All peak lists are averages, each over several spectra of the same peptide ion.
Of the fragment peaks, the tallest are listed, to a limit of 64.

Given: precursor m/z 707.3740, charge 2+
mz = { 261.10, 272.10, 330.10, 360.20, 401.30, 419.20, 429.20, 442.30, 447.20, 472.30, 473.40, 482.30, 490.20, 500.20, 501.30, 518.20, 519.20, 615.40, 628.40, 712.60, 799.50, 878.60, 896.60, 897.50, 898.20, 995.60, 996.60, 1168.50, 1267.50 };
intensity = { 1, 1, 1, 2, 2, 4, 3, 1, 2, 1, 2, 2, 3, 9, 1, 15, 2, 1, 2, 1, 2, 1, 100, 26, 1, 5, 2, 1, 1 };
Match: ASMEVPSPQAGIVK (near certain, 99%)
Modified residues: none
Molecular formula: C61H104N16O20S
Calculated monoisotopic mass: 1412.7334 Da
Matched intensity: 86%
Protein's organism: Escherichia coli
Matched peaks:
896.60 y9
897.50 y9 isotope
518.20 b5
500.20 b5-H2O
995.60 y10
419.20 b4
490.20 a5
996.60 y10 isotope
401.30 b4-H2O
519.20 b5 isotope
501.30 b5-H2O isotope

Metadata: Species of origin: Escherichia coli. Fragmentation = CID. Fragment m/z values are accurate only to about 0.5.